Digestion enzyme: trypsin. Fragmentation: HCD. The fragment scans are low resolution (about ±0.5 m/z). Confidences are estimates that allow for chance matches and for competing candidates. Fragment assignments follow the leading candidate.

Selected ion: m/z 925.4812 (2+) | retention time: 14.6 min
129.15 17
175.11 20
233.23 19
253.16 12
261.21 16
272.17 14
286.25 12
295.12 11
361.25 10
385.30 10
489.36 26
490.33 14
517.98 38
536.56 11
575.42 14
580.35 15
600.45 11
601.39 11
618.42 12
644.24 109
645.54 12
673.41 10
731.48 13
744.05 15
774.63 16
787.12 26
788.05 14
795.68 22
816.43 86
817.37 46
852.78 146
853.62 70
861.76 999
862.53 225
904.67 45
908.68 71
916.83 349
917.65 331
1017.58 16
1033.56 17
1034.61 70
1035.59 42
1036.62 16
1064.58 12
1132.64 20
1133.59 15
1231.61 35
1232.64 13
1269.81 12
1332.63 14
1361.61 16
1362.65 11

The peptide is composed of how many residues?
Length: 15 residues.

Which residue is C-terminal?
Lysine, K.

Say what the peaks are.
489.36 = y4; 517.98 = y8++; 644.24 = y10++; 795.68 = y13++; 816.43 = b7; 817.37 = b7 iso1; 852.78 = b14++; 904.67 = y7-NH3; 916.83 = precursor-H2O++; 1034.61 = y8; 1035.59 = y8 iso1

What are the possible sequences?
IFSSEHDIFRESVRK [very high, 99%]

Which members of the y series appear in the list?
y4, y8, y10 and y13.